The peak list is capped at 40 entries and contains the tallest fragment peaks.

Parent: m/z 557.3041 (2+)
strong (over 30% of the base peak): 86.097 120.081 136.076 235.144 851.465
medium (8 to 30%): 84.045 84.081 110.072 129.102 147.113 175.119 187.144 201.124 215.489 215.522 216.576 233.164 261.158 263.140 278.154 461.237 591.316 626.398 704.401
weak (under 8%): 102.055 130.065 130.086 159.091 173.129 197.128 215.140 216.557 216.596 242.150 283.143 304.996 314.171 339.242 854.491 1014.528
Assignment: VYFLEALMK - moderate, 80%; VYFVEVVMK - very low, 15%
Measured neutral mass: 1112.594 Da
Identified fragments, assuming the first:
imm(L/I) 86.097
imm(Y) 136.076
a2 235.144
imm(F) 120.081
y7 851.465
FL-CO internal 233.164
y1-H2O 129.102
y1 147.113
b2 263.140
y6 704.401
imm(K-NH3) 84.081
y5 591.316
y2 278.154
FLEA internal 461.237
imm(E-H2O) 84.045
FL internal 261.158
y1-NH3 130.086
y8 1014.528
LEA internal 314.171
imm(E) 102.055

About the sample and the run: The protein sample was treated with trypsin for digestion. Recorded with HCD fragmentation (instrument: Q Exactive HF-X).